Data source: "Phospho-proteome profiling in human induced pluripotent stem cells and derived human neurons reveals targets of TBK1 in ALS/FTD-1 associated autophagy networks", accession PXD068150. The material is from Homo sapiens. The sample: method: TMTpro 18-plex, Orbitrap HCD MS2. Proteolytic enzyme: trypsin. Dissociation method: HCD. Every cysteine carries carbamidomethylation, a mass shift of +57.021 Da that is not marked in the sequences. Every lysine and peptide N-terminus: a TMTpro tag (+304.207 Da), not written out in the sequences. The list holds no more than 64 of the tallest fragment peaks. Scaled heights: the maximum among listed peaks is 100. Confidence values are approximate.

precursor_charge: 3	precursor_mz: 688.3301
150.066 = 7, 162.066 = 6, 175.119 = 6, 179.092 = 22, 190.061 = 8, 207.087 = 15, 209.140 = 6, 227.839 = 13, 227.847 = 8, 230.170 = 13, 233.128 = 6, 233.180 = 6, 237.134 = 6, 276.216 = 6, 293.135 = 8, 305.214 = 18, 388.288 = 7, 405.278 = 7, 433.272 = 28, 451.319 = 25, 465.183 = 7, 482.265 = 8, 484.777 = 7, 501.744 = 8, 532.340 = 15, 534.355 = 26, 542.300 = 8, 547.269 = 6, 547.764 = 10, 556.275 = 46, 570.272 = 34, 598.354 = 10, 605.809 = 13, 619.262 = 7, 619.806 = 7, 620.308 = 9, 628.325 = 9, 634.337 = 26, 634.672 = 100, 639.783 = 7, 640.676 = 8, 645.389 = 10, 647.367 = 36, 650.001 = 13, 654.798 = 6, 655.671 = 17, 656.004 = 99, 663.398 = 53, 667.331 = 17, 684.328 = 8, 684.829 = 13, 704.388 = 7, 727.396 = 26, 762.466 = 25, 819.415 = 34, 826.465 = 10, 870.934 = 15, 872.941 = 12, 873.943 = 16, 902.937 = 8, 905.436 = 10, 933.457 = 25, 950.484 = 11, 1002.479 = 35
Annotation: 451.319 is y1, 598.354 is y2, 727.396 is y3, 826.465 is y4, 482.265 is y5^2+, 433.272 is b1, 532.340 is b2, 647.367 is b3, 704.388 is b4, 819.415 is b5, 933.457 is b6, 619.262 is b8^2+, 534.355 is y2-CH4SO, 663.398 is y3-CH4SO, 762.466 is y4-CH4SO, 1002.479 is b7-H3PO4, 570.272 is b8-H3PO4^2+, 619.806 is b9-H3PO4^2+, 684.328 is b10-H3PO4^2+, 405.278 is a1, 655.671 is p-H3PO4^3+, 305.214 is tag ion, 620.308 is b9-H3PO4^2+ iso1
First choice: QVDGDNS(ph)HVEM(ox)K
Certainty: 0.99
Modifications: phosphorylation on S7 and oxidation on M11
Elemental formula: C70[13C]14H138N19[15N]4O32PS
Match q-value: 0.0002
Organism: Homo sapiens
Order not fixed by the main ion series: none